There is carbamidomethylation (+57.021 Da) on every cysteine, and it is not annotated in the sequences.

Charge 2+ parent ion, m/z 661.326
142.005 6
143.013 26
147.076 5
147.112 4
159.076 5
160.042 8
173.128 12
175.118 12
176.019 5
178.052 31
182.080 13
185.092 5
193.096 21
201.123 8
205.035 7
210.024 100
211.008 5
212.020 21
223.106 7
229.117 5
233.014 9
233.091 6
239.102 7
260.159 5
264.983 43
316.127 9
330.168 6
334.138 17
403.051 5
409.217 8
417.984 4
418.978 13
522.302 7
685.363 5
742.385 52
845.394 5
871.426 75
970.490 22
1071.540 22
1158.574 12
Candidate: YSTVEGYIAYR (0.99)
Mods: none
Formula: C61H88N14O19
Monoisotopic mass: 1320.6350 Da
Share of listed intensity explained: 39%
From protein: Caspase-14 (CASP14, P31944)
Position in protein: 169-179
Neutral mass: 1320.637 Da
Matched peaks: {"175.118": "y1", "223.106": "a2", "233.091": "b2-H2O", "334.138": "b3-H2O", "409.217": "y3", "522.302": "y4", "685.363": "y5", "742.385": "y6", "871.426": "y7", "970.490": "y8", "1071.540": "y9", "1158.574": "y10"}

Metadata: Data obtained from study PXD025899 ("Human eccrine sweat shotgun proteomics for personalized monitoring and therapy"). Sample organism: Homo sapiens. Recorded for this sample: material: eccrine sweat; clinical group: healthy. Proteolysis was carried out with trypsin. The spectra were recorded on Q Exactive Plus. Peaks come from MaxQuant's processed lists, in which most multiply charged fragments are given as 1+.